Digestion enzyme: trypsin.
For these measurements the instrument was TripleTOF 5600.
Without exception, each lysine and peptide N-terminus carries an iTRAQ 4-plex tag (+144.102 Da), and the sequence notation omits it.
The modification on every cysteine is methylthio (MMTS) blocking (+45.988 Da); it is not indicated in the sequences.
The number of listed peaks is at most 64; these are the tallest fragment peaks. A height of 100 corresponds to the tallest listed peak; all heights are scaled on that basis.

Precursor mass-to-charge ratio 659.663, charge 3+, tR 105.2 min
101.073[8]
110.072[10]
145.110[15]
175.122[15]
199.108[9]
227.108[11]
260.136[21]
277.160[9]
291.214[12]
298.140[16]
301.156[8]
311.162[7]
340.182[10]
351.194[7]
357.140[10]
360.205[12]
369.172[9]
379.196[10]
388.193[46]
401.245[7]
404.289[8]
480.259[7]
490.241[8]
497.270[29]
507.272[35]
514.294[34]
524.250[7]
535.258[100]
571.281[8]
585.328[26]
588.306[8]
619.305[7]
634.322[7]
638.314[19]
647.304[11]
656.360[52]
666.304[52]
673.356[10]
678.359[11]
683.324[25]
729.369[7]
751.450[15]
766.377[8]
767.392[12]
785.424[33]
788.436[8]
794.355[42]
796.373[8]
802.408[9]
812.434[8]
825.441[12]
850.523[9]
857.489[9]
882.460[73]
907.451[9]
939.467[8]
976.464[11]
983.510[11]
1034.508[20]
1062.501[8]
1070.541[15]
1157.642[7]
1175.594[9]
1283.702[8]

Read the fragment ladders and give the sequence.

The precursor's neutral mass is 1975.967 Da, given m/z 659.663 and charge 3+.

y ions in order from the C-terminus, measured from water plus a proton (19.018):
y1 175.122: +156.104 = R
y ion 514.294: +339.172 = an unresolved gap
y ion 585.328: +71.034 = A
y ion 656.360: +71.032 = A
y ion 882.460: +226.100 = a gap consistent with E + P
y ion 983.510: +101.050 = T
y ion 1070.541: +87.031 = S
Difference between MH+ and the last y ion: 906.43 = an unresolved gap

b series | from N-terminus | start H+ (1.007):
b1 260.136: +259.129 = D with the terminal +144.10
b2 388.193: +128.057 = Q
b3 535.258: +147.065 = F
b4 666.304: +131.046 = M
b5 794.355: +128.051 = Q
b6 907.451: +113.096 = L/I

Result: DQFMQLST(226.100 Da)AA(339.172 Da)R, incomplete where a mass is shown. L stands for leucine or isoleucine, which have the same mass.

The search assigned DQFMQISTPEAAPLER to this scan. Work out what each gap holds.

226.100: PE, 226.095 by calculation
339.172: PLE, 339.179 by calculation
Peptide mass: 1975.980 Da (calculated).

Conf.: 99%
Explained peaks: 145.110 is tag ion, 175.122 is y1, 199.108 is int TP, 260.136 is b1, 298.140 is int PEA, 340.182 is int PLE, 360.205 is a2, 369.172 is int PEAA, 388.193 is b2, 497.270 is y4-NH3, 507.272 is a3, 514.294 is y4, 535.258 is b3, 585.328 is y5, 656.360 is y6, 666.304 is b4, 767.392 is y7-H2O, 785.424 is y7, 794.355 is b5, 882.460 is y8, 907.451 is b6, 976.464 is b7-H2O, 983.510 is y9, 1070.541 is y10